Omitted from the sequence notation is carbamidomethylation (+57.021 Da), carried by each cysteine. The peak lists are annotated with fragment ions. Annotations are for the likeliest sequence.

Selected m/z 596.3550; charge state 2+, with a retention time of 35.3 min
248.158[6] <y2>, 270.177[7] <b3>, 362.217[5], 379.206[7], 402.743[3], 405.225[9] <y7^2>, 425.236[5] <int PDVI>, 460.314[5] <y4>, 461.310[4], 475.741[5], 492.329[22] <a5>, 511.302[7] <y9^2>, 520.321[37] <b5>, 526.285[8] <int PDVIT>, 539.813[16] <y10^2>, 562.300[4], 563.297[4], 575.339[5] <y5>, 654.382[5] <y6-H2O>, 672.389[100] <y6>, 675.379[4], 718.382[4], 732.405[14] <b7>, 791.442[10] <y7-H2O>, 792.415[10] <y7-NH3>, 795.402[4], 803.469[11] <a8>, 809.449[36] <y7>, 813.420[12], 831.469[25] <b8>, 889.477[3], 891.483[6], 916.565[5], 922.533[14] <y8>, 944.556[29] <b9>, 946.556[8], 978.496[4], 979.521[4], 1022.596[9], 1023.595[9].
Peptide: LGVLHPDVITK
Probability correct: 99%
Mods: none
Molecular formula: C55H94N14O15
Monoisotopic mass: 1190.7023 Da
Precursor mass error: -5.8 ppm
Share of listed intensity explained: 78%
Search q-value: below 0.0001
Protein: Phenylalanine--tRNA ligase beta subunit (FARSB, Q9NSD9)
Position in protein: 561-571

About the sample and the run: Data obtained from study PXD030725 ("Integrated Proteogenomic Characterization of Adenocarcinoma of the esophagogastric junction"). Sample from Homo sapiens. The sample: material: esophagogastric junction tissue. The protease here was trypsin. Mass spectrometer: autoflex.